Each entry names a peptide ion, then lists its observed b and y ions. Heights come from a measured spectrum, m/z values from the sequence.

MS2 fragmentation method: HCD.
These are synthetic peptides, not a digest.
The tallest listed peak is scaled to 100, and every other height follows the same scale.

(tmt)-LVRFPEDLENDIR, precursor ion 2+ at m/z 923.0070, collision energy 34
'175.119','17' y1
'288.203','100' y2
'343.254','5' b1
'403.230','1' y3
'442.323','5' b2
'517.273','6' y4
'543.811','5' b7²⁺
'598.424','5' b3
'664.874','2' b9²⁺
'745.492','2' b4
'759.400','20' y6
'779.409','11' b11²⁺
'835.951','2' b12²⁺
'874.427','3' y7
'971.588','3' b6
'1086.615','15' b7
'1100.522','3' y9
'1247.590','2' y10
'1328.741','2' b9
'1557.811','9' b11

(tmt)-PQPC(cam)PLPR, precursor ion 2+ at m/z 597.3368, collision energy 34
'175.119','34' y1
'272.172','36' y2
'327.223','3' b1
'385.256','2' y3
'455.282','100' b2
'482.309','19' y4
'552.334','9' b3
'712.365','46' b4
'739.392','56' y6
'809.418','3' b5
'867.451','7' y7
'922.502','48' b6

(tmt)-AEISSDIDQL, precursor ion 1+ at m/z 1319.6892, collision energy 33
'301.207','16' b1
'375.187','1' y3
'430.250','62' b2
'543.334','36' b3
'630.366','24' b4
'717.398','11' b5
'832.425','100' b6
'945.509','17' b7
'1060.536','62' b8
'1188.595','15' b9

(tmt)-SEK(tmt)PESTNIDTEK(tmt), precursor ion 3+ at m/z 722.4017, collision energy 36
'317.202','14' b1
'376.276','95' y1
'402.255','49' b3²⁺
'446.245','42' b2
'505.318','51' y2
'515.303','53' b5²⁺
'558.819','21' b6²⁺
'606.366','100' y3
'609.343','33' b7²⁺
'666.364','91' b8²⁺
'721.393','81' y4
'722.906','60' b9²⁺
'780.419','81' b10²⁺
'803.503','16' b3
'834.477','26' y5
'895.465','9' b12²⁺
'948.520','21' y6
'1136.600','12' y8

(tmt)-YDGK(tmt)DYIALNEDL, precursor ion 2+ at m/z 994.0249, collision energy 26
'132.102','1' y1
'376.171','2' y3
'393.234','8' b1
'490.214','7' y4
'508.260','61' b2
'600.819','13' b6²⁺
'603.298','5' y5
'657.361','41' b7²⁺
'674.336','7' y6
'692.879','47' b8²⁺
'749.421','55' b9²⁺
'787.420','1' y7
'806.443','40' b10²⁺
'870.964','55' b11²⁺
'922.540','3' b4
'928.478','100' b12²⁺
'950.483','12' y8
'1037.567','25' b5
'1200.630','3' b6
'1313.714','5' b7
'1384.751','3' b8
'1479.789','7' y11
'1497.835','1' b9

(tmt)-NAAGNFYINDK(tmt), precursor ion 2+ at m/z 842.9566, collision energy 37
'344.213','61' b1
'376.276','100' y1
'415.250','52' b2
'486.287','36' b3
'491.303','19' y2
'543.309','20' b4
'605.346','39' y3
'657.352','51' b5
'718.430','23' y4
'804.420','40' b6
'881.493','17' y5
'967.484','31' b7
'1028.561','9' y6
'1080.568','10' b8
'1142.604','3' y7
'1194.610','5' b9
'1199.626','9' y8
'1270.663','6' y9
'1309.637','11' b10
'1341.700','5' y10

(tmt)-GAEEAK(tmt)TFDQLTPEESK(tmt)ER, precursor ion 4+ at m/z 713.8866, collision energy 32
'175.119','33' y1
'374.729','33' y4²⁺
'439.251','33' y5²⁺
'522.808','17' b6²⁺
'552.298','33' y7²⁺
'573.332','17' b7²⁺
'704.380','100' b9²⁺
'723.393','50' y10²⁺
'746.411','17' y15³⁺
'768.409','33' b10²⁺
'875.475','33' b12²⁺
'893.476','17' b18³⁺

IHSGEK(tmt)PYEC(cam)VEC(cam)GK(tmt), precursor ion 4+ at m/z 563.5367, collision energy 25
'217.152','2' y2²⁺
'251.150','12' b2
'297.168','30' y3²⁺
'338.182','2' b3
'361.689','6' y4²⁺
'376.276','12' y1
'411.223','2' y5²⁺
'424.226','6' b9³⁺
'433.297','84' y2
'441.256','41' b6²⁺
'477.569','14' b10³⁺
'489.782','5' b7²⁺
'491.238','2' y6²⁺
'510.592','7' b11³⁺
'524.246','2' b5
'553.606','14' b12³⁺
'571.314','18' b8²⁺
'593.328','100' y3
'606.950','6' b13³⁺
'635.835','43' b9²⁺
'685.818','4' y9²⁺
'715.850','75' b10²⁺
'722.370','49' y4
'765.385','41' b11²⁺
'829.906','33' b12²⁺
'881.504','4' b6